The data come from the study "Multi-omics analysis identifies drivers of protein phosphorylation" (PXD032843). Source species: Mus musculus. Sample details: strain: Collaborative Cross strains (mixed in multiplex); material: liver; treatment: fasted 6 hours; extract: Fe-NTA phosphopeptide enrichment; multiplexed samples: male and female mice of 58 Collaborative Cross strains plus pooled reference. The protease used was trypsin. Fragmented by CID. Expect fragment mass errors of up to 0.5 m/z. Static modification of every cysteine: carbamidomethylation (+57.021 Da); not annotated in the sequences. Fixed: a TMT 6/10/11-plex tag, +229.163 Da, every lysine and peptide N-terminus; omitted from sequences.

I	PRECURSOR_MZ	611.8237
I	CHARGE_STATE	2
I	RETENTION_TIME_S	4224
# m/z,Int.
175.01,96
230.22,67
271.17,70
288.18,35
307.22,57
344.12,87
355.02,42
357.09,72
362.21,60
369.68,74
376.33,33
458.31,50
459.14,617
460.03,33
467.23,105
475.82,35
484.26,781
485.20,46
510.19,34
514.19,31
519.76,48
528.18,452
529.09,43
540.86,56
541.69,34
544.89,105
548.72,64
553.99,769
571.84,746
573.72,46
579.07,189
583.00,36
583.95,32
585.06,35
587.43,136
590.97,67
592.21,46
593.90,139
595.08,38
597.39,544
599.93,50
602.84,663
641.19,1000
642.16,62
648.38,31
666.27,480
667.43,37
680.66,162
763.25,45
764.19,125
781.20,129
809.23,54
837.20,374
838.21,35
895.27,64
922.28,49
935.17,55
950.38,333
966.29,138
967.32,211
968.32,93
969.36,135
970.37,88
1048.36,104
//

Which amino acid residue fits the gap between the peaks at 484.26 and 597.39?
The gap equals 113.13 and corresponds to leucine or isoleucine (L/I), which has a residue mass of 113.08.

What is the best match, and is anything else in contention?
NDS[Phospho]IPVLR (confident)

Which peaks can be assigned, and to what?
y1 (175.01); y2-NH3 (271.17); y2 (288.18); b1 (344.12); b2 (459.14); b2 isotope (460.03); y4-NH3 (467.23); y4 (484.26); y4 isotope (485.20); b3-H3PO4 (528.18); b3-H3PO4 isotope (529.09); y5 (597.39); prec-H2O++ (602.84); b4-H3PO4 (641.19); b4-H3PO4 isotope (642.16); y6-H3PO4 (666.27); y6-H3PO4 isotope (667.43); y6 (764.19); b7-H3PO4 (950.38); b7 (1048.36)

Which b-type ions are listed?
b1, b2 and b7.

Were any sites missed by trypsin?
No missed sites.